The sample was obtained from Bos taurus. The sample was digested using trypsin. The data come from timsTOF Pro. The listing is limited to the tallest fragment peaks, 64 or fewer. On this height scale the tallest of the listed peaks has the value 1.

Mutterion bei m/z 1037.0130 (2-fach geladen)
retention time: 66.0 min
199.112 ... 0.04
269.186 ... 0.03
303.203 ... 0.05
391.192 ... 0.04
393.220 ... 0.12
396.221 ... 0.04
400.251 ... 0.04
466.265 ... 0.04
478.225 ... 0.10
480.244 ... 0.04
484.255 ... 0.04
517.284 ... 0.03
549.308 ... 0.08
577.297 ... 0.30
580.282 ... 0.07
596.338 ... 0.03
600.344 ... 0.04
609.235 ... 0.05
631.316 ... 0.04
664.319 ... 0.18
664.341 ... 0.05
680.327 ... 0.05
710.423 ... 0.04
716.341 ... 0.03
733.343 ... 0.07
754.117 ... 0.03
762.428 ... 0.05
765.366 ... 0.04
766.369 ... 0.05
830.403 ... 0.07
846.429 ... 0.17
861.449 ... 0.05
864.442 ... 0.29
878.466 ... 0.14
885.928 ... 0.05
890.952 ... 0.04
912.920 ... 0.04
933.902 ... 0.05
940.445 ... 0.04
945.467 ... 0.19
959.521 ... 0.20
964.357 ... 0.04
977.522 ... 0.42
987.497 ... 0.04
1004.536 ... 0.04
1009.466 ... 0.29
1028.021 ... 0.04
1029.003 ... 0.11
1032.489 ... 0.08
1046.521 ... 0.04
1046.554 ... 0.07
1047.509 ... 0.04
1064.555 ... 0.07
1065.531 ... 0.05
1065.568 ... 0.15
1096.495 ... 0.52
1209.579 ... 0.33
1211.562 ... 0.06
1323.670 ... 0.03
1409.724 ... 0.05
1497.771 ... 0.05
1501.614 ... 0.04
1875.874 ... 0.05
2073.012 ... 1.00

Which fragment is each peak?
393.220 is y(3); 765.366 is y(7); 1009.466 is y(9); 1096.495 is y(10); 1209.579 is y(11); 1409.724 is y(13); 830.403 is y(15) 2+; 987.497 is y(18) 2+; 577.297 is b(5); 664.319 is b(6); 864.442 is b(8); 977.522 is b(9); 1064.555 is b(10); 400.251 is y(4)-CH4SO; 945.467 is y(9)-CH4SO; 885.928 is y(16)-NH3 2+; 396.221 is b(4)-H2O; 733.343 is b(7)-H2O; 846.429 is b(8)-H2O; 959.521 is b(9)-H2O; 1046.554 is b(10)-H2O; 1028.021 is precursor-H2O 2+; 2073.012 is precursor; 478.225 is internal VSQY

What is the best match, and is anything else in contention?
1. VVSQYSSLLSPM[Oxidation]SVDAVM[Oxidation]K, 0.99

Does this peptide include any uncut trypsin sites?
None.